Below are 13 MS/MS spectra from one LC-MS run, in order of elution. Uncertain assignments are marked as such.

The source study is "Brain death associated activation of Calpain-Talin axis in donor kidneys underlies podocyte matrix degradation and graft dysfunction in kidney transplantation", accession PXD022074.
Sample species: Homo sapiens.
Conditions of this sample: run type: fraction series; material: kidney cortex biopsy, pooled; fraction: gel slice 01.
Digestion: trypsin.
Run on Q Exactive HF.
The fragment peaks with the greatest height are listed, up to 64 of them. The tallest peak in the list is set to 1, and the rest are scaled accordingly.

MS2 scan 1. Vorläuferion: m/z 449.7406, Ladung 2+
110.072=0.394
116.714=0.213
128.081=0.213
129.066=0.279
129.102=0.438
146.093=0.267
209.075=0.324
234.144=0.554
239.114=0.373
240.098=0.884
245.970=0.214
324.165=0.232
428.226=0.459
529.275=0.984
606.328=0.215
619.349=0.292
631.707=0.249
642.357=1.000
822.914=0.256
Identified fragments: 234.144 is y2; 428.226 is y4; 529.275 is y5; 642.357 is y6; 129.102 is y1-H2O; 239.114 is b2-H2O; 240.098 is b2-NH3; 324.165 is b6-H2O++; 110.072 is H immonium
First choice: QQLTGHSK
Chance of being right: 0.99
Competing matches: none
PTMs: none
Precursor error: -0.2 ppm
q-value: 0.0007
Order taken from the database: G5-H6, S7-K8

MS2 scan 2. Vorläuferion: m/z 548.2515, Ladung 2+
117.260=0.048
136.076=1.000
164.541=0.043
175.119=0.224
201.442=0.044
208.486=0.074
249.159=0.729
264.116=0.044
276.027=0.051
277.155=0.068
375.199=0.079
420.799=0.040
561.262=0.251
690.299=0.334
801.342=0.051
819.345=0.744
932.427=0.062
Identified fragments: 175.119 is y1; 375.199 is y3; 561.262 is y5; 690.299 is y6; 819.345 is y7; 932.427 is y8; 277.155 is b2; 801.342 is y7-H2O; 249.159 is a2; 136.076 is Y immonium
First choice: YLEEGEAER
Chance of being right: 0.99
Competing matches: none
PTMs: none
Precursor error: +0.4 ppm
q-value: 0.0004
Order taken from the database: G5-E6, A7-E8

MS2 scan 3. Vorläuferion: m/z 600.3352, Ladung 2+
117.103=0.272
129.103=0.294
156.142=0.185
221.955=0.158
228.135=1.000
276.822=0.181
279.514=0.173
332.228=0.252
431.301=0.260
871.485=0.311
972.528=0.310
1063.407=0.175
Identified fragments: 332.228 is y3; 431.301 is y4; 871.485 is y8; 972.528 is y9; 228.135 is b2; 129.103 is y1-H2O
First choice: VQTPEVDVKGK
Chance of being right: 0.90
Competing matches: none
PTMs: none
Precursor error: +0.1 ppm
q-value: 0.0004
Order taken from the database: V1-Q2, P4-D7, K9-K11

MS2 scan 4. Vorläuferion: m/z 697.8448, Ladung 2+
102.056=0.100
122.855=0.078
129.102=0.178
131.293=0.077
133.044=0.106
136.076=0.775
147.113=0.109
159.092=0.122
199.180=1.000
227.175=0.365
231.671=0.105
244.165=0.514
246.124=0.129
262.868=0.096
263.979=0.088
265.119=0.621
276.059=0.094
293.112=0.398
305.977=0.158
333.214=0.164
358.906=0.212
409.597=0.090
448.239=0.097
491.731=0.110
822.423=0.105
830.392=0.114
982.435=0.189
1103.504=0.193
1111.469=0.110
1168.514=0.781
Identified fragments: 147.113 is y1; 333.214 is y3; 448.239 is y4; 822.423 is y8; 982.435 is y9; 491.731 is y9++; 1168.514 is y11; 227.175 is b2; 129.102 is y1-H2O; 199.180 is a2; 102.056 is E immonium; 133.044 is C(cam) immonium
First choice: LLGEC[+57.0215]SSSIDSVK
Chance of being right: 0.99
Competing matches: none
PTMs: carbamidomethylation on C5
Precursor error: -0.6 ppm
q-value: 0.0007
Order taken from the database: G3-E4, S6-I9, S11-V12

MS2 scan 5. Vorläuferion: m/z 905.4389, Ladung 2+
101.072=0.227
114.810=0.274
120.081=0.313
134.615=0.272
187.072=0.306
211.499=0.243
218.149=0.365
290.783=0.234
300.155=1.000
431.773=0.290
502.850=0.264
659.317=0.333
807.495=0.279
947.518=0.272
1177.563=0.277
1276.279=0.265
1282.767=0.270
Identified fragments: 218.149 is y2; 947.518 is y9; 1177.563 is y11; 187.072 is b2; 300.155 is b3; 101.072 is Q immonium; 120.081 is F immonium
First choice: GELFWDDGQTKDTVAK
Chance of being right: 0.90
Competing matches: none
PTMs: none
Precursor error: +2.8 ppm
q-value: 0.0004
Order taken from the database: G1-E2, F4-W5, G8-V14, A15-K16

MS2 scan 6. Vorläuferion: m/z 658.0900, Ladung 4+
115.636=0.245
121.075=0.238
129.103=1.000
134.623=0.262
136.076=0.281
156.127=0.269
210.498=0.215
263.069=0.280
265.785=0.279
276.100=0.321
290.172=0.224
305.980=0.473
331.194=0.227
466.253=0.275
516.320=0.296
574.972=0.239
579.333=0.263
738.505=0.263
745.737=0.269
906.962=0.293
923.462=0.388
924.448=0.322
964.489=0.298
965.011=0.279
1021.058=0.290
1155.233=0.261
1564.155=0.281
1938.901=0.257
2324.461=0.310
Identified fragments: 466.253 is y4; 579.333 is y5; 290.172 is y5++; 923.462 is y8; 964.489 is y17++; 1021.058 is y18++; 136.076 is Y immonium
First choice: IDM[+15.9949]VNLDGSYRVTLITENLGHPR
Chance of being right: 0.60
Competing matches: none

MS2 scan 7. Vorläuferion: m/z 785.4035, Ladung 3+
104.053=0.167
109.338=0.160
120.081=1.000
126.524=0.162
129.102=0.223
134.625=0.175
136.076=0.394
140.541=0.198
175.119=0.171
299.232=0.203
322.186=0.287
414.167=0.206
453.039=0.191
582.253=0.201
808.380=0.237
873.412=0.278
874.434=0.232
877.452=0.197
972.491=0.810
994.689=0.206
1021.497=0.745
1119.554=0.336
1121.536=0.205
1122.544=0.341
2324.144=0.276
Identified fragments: 175.119 is y1; 322.186 is y2; 877.452 is y7; 1021.497 is y9; 1122.544 is y10; 873.412 is b8; 972.491 is b9; 1119.554 is b10; 104.053 is M immonium; 120.081 is F immonium
First choice: MATERGNLVFLTGSAQNIEFR
Chance of being right: 0.90
Competing matches: none
PTMs: none
Precursor error: +1.6 ppm
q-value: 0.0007
Order taken from the database: M1-L8, G13-S14, A15-E19

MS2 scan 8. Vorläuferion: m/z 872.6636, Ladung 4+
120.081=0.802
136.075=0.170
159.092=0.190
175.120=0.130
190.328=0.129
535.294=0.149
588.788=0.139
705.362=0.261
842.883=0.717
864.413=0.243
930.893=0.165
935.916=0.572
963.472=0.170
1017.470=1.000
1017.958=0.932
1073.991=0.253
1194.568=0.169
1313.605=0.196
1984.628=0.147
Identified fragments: 175.120 is y1; 705.362 is y13++; 842.883 is y15++; 935.916 is y16++; 1017.470 is y17++; 1073.991 is y18++; 535.294 is b5; 864.413 is b8; 963.472 is b9; 1194.568 is b12; 588.788 is b12-H2O++; 120.081 is F immonium; 136.075 is Y immonium; 159.092 is W immonium
First choice: NALHVDVDVSSGFIYWC[+57.0215]DFSSSVASDNAIRR
Chance of being right: 0.90
Competing matches: none
PTMs: carbamidomethylation on C17
Precursor error: -0.3 ppm
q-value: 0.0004
Order taken from the database: N1-V5, D6-D8, S10-G12, C17-D18, F19-R30

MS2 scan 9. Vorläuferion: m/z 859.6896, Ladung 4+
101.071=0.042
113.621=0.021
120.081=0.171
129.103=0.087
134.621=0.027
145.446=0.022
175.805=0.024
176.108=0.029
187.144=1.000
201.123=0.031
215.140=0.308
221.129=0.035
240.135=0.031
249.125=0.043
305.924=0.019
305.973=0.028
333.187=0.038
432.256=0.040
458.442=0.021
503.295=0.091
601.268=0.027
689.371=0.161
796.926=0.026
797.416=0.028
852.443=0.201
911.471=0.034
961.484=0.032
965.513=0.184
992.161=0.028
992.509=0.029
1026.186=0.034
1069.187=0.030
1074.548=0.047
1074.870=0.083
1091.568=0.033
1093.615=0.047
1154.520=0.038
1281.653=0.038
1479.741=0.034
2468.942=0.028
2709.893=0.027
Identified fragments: 333.187 is y3; 432.256 is y4; 503.295 is y5; 689.371 is y6; 852.443 is y7; 965.513 is y8; 1093.615 is y9; 1479.741 is y12; 796.926 is y13++; 1074.548 is y27+++; 215.140 is b2; 187.144 is a2; 201.123 is int. VT; 221.129 is int. FT-CO; 249.125 is int. FT; 101.071 is Q immonium; 120.081 is F immonium
First choice: TLFTGNLEHLEC[+57.0215]VTLDIEEQKLYWAVTGR
Chance of being right: 0.90
Competing matches: none
PTMs: carbamidomethylation on C12
Precursor error: +3.3 ppm
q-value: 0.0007
Order taken from the database: T1-L2, F3-D16, E18-Q20, T27-R29

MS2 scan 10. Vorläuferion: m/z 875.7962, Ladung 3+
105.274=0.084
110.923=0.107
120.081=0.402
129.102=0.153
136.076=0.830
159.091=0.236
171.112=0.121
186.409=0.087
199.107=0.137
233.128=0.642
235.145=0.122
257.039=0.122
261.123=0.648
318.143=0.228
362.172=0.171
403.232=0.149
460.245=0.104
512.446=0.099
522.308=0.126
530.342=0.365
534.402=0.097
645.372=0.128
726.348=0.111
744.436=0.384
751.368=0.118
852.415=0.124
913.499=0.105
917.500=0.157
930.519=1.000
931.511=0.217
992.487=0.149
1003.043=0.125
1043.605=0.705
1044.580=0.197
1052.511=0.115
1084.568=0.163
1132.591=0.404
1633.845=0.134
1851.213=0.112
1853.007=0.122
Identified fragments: 530.342 is y4; 645.372 is y5; 744.436 is y6; 930.519 is y7; 1043.605 is y8; 522.308 is y8++; 1633.845 is y13; 917.500 is y15++; 1132.591 is y19++; 261.123 is b2; 362.172 is b3; 129.102 is y1-H2O; 913.499 is y7-NH3; 233.128 is a2; 171.112 is int. GI; 199.107 is int. PT; 318.143 is int. PYG; 120.081 is F immonium; 136.076 is Y immonium; 159.091 is W immonium
First choice: YPTPYGITVFENSIIWVDRNLK
Chance of being right: 0.90
Competing matches: none
PTMs: none
Precursor error: +1.1 ppm
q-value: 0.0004
Order taken from the database: Y1-P2, P4-I7, T8-V9, F10-I14, R19-K22

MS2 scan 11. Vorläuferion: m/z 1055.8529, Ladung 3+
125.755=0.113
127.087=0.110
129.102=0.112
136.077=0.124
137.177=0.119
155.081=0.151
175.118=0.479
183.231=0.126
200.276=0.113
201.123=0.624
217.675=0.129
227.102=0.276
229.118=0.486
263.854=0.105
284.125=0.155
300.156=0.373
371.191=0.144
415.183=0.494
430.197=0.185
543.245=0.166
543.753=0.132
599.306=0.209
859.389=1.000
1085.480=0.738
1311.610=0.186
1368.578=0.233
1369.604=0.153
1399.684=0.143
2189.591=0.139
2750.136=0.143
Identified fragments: 175.118 is y1; 859.389 is y8; 430.197 is y8++; 1085.480 is y10; 543.245 is y10++; 1368.578 is y13; 229.118 is b2; 300.156 is b3; 415.183 is b4; 599.306 is b6; 201.123 is a2; 127.087 is int. GP-CO; 155.081 is int. GP; 227.102 is int. PE; 284.125 is int. GPE; 371.191 is int. ADLA; 136.077 is Y immonium
First choice: DLADLAAYTALKFYLQGPEPEPGQGTEDR
Chance of being right: 0.90
Competing matches: none
PTMs: none
Precursor error: +2.1 ppm
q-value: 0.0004
Order taken from the database: D1-L2, L5-A6, A7-Q16, G17-E19, P20-E21, P22-D28

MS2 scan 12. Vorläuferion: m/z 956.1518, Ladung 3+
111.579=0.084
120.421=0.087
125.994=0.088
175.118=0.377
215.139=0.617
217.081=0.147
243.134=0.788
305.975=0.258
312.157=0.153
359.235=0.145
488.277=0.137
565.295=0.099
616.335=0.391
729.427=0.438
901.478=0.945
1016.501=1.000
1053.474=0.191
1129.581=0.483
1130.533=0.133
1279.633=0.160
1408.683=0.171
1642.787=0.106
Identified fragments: 175.118 is y1; 359.235 is y3; 488.277 is y4; 616.335 is y5; 729.427 is y6; 901.478 is y8; 1016.501 is y9; 1129.581 is y10; 565.295 is y10++; 243.134 is b2; 1279.633 is b12; 1408.683 is b13; 215.139 is a2; 217.081 is int. SE
First choice: ELISADLEHSLAELSELDGDIQEALR
Chance of being right: 0.90
Competing matches: none
PTMs: none
Precursor error: +3.2 ppm
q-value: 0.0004
Order taken from the database: E1-L2, I3-A12, L14-E16, G19-D20, A24-L25

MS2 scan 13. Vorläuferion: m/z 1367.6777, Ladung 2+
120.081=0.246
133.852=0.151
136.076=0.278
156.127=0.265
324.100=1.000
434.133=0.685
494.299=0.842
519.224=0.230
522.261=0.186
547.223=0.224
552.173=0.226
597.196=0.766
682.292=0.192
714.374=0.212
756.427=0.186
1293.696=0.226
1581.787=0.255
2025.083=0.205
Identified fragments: 494.299 is y4; 756.427 is y6; 1293.696 is y10; 2025.083 is y17; 324.100 is b2; 597.196 is b5; 434.133 is int. C[+57.0215]GTD; 120.081 is F immonium; 136.076 is Y immonium
First choice: YC[+57.0215]GTDIPSFITSVYNFLYVTFVK
Chance of being right: 0.90
Competing matches: none
PTMs: carbamidomethylation on C2
Precursor error: +0.3 ppm
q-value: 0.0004
Order taken from the database: Y1-C2, G3-D5, P7-V13, Y14-L17, Y18-V19, T20-K23